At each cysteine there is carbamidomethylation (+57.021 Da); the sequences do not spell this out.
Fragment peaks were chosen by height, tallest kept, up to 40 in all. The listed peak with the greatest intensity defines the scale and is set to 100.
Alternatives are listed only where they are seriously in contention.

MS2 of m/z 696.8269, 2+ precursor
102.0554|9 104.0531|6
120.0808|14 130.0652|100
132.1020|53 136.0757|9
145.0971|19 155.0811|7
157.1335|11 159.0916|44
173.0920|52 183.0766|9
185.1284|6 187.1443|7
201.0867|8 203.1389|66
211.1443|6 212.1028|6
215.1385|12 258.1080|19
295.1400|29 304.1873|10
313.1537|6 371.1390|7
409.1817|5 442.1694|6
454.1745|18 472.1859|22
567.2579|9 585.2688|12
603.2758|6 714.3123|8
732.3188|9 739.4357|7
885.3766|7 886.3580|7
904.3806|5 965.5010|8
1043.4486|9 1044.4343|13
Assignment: EAGMTLENGWTAL
How sure: 0.99
Alternative assignments: none
Formula: C60H93N15O21S
Monoisotopic mass: 1391.6391 Da
Mass error: +0.1 ppm
Intensity explained: 57%
Bonds covered: 7 of 12
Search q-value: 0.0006
Protein: Ankyrin repeat protein 1 (GL50803_0027925, A8B440)
Location: 690-702
Precursor neutral mass: 1391.639 Da
Order taken from the database: E1-A2, M4-L6, N8-W10
Fragment annotation:
102.0554|9[a1+] 104.0531|6[immonium M]
120.0808|14[?] 130.0652|100[?]
132.1020|53[y1+] 136.0757|9[?]
145.0971|19[?] 155.0811|7[?]
157.1335|11[?] 159.0916|44[immonium W]
173.0920|52[a2+] 183.0766|9[b2-H2O+]
185.1284|6[y2-H2O+] 187.1443|7[int(TL-CO)]
201.0867|8[b2+] 203.1389|66[y2+]
211.1443|6[?] 212.1028|6[?]
215.1385|12[int(TL)] 258.1080|19[b3+]
295.1400|29[?] 304.1873|10[y3+]
313.1537|6[?] 371.1390|7[b4-H2O+]
409.1817|5[?] 442.1694|6[?]
454.1745|18[?] 472.1859|22[b5-H2O+]
567.2579|9[?] 585.2688|12[b6-H2O+]
603.2758|6[b6+] 714.3123|8[b7-H2O+]
732.3188|9[b7+] 739.4357|7[?]
885.3766|7[b9-H2O+] 886.3580|7[b9-NH3+]
904.3806|5[?] 965.5010|8[?]
1043.4486|9[?] 1044.4343|13[?]

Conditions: Origin (species): Giardia lamblia ATCC 50803. The sample: material: trophozoite cells; medium: TYI-S-33; strain: WB-C6; genotype: parental, metronidazole sensitive. Digest: trypsin. MS instrument: Q Exactive Plus | fragmentation: HCD.